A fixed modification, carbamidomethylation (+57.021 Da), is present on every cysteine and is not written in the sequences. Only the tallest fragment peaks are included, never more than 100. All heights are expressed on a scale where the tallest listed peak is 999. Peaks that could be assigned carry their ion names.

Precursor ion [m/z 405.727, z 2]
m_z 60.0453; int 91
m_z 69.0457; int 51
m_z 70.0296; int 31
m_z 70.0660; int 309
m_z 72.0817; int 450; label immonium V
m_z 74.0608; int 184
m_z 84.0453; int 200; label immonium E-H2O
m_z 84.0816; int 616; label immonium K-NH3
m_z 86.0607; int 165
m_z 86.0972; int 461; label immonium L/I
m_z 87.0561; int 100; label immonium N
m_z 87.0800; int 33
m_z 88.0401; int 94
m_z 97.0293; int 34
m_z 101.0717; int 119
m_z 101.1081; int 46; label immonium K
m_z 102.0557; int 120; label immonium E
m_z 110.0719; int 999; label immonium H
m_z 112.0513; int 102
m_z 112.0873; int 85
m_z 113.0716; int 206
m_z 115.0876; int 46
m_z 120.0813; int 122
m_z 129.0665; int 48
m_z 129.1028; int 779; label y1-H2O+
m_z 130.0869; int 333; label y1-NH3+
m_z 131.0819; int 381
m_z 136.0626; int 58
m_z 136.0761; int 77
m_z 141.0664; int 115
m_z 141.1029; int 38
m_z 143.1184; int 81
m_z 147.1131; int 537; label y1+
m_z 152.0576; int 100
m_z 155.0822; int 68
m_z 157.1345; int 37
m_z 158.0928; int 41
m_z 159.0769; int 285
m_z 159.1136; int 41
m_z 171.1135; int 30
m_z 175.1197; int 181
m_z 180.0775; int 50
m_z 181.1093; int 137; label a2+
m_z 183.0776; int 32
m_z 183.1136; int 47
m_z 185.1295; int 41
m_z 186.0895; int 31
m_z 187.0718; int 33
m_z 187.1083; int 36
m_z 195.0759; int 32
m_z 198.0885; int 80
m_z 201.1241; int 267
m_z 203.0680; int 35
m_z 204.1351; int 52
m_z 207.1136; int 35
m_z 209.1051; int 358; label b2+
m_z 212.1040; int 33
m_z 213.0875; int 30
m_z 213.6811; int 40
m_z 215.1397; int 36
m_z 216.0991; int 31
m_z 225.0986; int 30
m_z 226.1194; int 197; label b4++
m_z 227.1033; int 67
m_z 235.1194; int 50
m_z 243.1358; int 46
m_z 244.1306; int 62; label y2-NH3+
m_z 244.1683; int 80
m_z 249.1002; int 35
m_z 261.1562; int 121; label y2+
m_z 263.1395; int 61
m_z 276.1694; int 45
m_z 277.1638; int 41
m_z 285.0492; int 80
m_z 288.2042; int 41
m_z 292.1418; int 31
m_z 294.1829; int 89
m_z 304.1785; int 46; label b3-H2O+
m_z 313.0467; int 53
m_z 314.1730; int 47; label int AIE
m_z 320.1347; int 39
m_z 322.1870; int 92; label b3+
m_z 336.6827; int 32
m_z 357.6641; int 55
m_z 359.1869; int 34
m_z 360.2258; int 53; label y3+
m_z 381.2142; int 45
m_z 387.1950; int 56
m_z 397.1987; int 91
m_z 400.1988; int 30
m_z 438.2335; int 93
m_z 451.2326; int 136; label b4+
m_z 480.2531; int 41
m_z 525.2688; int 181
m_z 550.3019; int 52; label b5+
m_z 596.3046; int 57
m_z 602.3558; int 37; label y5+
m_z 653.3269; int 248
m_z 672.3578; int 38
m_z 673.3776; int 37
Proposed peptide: HAIEVNK, 0.99
Modified residues: none
Chemical formula: C35H59N11O11
Theoretical neutral mass: 809.4396 Da
From protein: Cell division cycle protein 23 homolog (CDC23, Q9UJX2)
Precursor neutral mass: 809.439 Da
Stretches of unproven order: H1-A2

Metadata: The analysed material came from Homo sapiens. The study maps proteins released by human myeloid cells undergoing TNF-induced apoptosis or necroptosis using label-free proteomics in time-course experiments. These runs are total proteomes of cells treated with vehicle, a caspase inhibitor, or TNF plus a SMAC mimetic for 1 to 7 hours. Experimental condition: time: 1 h; method: label-free. For digestion, trypsin was used. Acquired with HCD fragmentation.